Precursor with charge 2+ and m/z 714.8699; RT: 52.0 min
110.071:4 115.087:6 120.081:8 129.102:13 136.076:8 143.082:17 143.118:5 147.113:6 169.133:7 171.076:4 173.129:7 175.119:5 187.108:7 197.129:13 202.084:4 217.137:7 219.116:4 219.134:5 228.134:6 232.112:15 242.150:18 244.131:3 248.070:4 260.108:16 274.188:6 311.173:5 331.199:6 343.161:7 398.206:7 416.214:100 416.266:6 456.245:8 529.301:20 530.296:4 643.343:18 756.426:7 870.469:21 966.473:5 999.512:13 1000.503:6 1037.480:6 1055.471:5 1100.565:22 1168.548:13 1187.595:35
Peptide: AAVSTENLNLPGDK, 99%
Theoretical neutral mass: 1427.7256 Da
Error: -0.3 ppm
Matched intensity: 63%
Backbone bonds with an ion: 10 of 13
Peptide ends: one end was not made by the enzyme
Order not shown by the fragments: P11-D13
What each peak is: a_2 115.087 | y_1-H2O 129.102 | b_2 143.082 | y_1 147.113 | internal VS 187.108 | internal NL 228.134 | b_3 242.150 | y_2-H2O 244.131 | b_4-H2O 311.173 | y_4-H2O 398.206 | y_4 416.214 | y_5 529.301 | y_6 643.343 | y_7 756.426 | y_8 870.469 | y_9 999.512 | y_10 1100.565 | y_11 1187.595

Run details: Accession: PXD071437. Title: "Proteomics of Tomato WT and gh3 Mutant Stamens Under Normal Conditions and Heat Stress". The sample material stems from Solanum lycopersicum. Conditions of this sample: strain: Micro-Tom; material: stamens from 10 mm floral buds. Enzymatic digestion was performed using trypsin. Run on Q Exactive.